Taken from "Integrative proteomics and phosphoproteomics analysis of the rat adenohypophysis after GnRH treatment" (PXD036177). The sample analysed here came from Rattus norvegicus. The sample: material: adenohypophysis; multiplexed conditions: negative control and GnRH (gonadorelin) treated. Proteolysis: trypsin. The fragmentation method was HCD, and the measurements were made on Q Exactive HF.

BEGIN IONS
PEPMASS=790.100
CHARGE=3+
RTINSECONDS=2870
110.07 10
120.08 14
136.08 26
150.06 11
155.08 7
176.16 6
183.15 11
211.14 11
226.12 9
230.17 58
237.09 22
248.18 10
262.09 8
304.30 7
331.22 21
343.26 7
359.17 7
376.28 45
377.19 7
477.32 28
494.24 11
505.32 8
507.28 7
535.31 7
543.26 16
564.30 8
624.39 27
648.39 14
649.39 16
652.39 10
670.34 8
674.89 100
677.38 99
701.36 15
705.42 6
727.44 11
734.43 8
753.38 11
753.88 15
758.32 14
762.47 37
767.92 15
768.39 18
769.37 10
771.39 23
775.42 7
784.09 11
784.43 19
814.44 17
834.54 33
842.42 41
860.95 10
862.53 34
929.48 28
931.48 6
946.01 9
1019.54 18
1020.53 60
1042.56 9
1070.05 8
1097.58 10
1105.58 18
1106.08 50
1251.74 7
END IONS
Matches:
#1 [+229.1629]-TFGLGEADC[+57.0215]GLRPLFEK[+229.1629]: 99%
Calculated monoisotopic mass: 2367.2662 Da
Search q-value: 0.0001
Precursor neutral mass: 2367.278 Da
Order not shown by the fragments: A7-D8, C9-R12, P13-L14
Ions assigned: 120.08: imm(F) | 230.17: whole tag | 331.22: b1 | 376.28: y1 | 505.32: y2 | 535.31: b3 | 648.39: b4 | 652.39: y3 | 674.89: y9^2 | 705.42: b5 | 753.88: b12^2 | 767.92: y11^2 | 784.09: p-H2O^3 | 784.43: p-NH3^3 | 860.95: y13^2 | 862.53: y5 | 946.01: y15^2 | 1019.54: y16^2 | 1020.53: b8